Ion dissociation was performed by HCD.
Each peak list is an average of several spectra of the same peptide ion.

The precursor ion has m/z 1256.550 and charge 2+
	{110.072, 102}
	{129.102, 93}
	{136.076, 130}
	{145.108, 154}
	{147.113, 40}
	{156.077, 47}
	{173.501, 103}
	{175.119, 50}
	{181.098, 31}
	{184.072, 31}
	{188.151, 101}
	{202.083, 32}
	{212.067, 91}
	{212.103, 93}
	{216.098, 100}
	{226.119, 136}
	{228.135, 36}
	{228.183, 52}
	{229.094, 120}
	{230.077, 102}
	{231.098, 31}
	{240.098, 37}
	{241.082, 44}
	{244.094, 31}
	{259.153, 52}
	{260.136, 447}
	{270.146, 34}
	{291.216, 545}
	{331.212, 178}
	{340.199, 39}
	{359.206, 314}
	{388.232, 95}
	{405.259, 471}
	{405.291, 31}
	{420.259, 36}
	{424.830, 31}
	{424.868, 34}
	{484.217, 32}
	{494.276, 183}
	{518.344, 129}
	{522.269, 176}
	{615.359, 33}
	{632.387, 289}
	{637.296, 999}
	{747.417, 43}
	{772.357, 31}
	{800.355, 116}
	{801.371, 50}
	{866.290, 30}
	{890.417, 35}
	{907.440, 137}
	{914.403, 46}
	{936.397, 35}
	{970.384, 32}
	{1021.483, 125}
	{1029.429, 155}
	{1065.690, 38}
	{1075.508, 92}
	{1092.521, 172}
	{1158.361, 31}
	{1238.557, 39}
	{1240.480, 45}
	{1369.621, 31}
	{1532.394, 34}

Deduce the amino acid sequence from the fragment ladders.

The 2+ precursor at m/z 1256.550 corresponds to a neutral mass of 2511.085 Da.

y fragments, read from the C-terminus, starting with one water and one proton (19.018):
y1 291.216: +272.198 = K(+144.10)
y2 405.259: +114.043 = N
y3 518.344: +113.085 = L/I
y4 632.387: +114.043 = N
y5 747.417: +115.030 = D
y? 907.440: +160.023 = possibly C + G
y? 1021.483: +114.043 = N
y? 1092.521: +71.038 = A
y? 1369.621: +277.100 = possibly N + Y
Last y -> MH+ (whole peptide): 1142.47 = an open gap

b series | from N-terminus | start H+ (1.007):
b1 260.136: +259.129 = D with the terminal +144.10
b2 359.206: +99.070 = V
b3 522.269: +163.063 = Y
b4 637.296: +115.027 = D
b5 800.355: +163.059 = Y
b6 914.403: +114.048 = N
b7 1029.429: +115.026 = D

Between the cleavages of b 1029.429 and y 1369.621, by the precursor mass: 114.05 = N

What the steps support is [iTRAQ4plex]-DVYDYNDN[277.100 Da]AN[160.023 Da]DNLNK[iTRAQ4plex]; they leave the rest open. L = Leu or Ile.

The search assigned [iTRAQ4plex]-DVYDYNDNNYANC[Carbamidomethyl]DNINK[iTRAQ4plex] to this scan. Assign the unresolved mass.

NY accounts for the 277.100 gap (calc. 277.106).
C[Carbamidomethyl] accounts for the 160.023 gap (calc. 160.031).
Calculated mass 2511.085 Da; observed 2511.085 Da.

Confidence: secure, 99%
Peaks accounted for:
* 136.076 = immonium Y
* 145.108 = whole tag
* 202.083 = internal ND-CO
* 228.135 = internal NI
* 229.094 = internal NN
* 230.077 = internal ND
* 260.136 = b1
* 291.216 = y1
* 331.212 = a2
* 359.206 = b2
* 388.232 = y2-NH3
* 405.259 = y2
* 494.276 = a3
* 518.344 = y3
* 522.269 = b3
* 615.359 = y4-NH3
* 632.387 = y4
* 637.296 = b4
* 747.417 = y5
* 772.357 = a5
* 800.355 = b5
* 801.371 = b5+i
* 890.417 = y6-NH3
* 907.440 = y6
* 914.403 = b6
* 1021.483 = y7
* 1029.429 = b7
* 1075.508 = y8-NH3
* 1092.521 = y8
* 1238.557 = y9-NH3
* 1240.480 = b9-NH3
* 1369.621 = y10